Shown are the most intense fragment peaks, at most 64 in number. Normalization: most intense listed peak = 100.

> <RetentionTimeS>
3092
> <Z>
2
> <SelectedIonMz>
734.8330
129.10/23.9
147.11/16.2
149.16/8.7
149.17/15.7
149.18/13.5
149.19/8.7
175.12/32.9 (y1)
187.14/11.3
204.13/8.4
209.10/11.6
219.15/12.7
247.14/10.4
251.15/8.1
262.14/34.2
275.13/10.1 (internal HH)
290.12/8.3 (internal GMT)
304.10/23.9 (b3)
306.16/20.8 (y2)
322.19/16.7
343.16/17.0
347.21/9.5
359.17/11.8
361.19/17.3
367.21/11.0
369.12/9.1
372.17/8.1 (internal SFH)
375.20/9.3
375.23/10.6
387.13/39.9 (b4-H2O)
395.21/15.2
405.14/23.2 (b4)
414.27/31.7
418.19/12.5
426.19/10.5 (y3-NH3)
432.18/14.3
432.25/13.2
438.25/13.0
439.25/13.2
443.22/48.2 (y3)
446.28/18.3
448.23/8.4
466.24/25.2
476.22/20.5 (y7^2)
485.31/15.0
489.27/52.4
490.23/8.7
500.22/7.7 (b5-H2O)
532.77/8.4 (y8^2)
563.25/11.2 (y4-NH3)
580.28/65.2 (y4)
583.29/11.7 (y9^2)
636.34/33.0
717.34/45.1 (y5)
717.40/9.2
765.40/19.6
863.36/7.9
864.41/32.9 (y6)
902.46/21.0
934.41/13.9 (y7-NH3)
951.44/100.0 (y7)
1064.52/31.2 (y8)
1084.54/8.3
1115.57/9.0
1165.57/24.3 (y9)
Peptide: DGMTISFHHHMR, probability 99%
Mods: none
Calculated mass: 1467.6500 Da
Precursor mass error: +1.0 ppm
Explained intensity: 48%
Cleavages seen: 9 of 11
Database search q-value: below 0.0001
Protein's organism: Fusobacterium nucleatum
Order taken from the database: D1-M3
Likely co-fragmented peptide: C(cam)GTGHGVGHILNVHEGPHGIR, charge 3, m/z 735.37; its peaks: 765.40 is y7, 863.36 is b9, 902.46 is y8, 1115.57 is y10

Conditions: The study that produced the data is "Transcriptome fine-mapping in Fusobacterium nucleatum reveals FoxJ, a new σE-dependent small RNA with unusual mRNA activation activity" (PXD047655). The sample was prepared from Fusobacterium nucleatum subsp. nucleatum ATCC 23726. Sample details: strain: ATCC 23726; material: cells; genome: NZ_CP028109.1. Proteolysis was carried out with trypsin. Spectra from Orbitrap Fusion, fragmentation method HCD.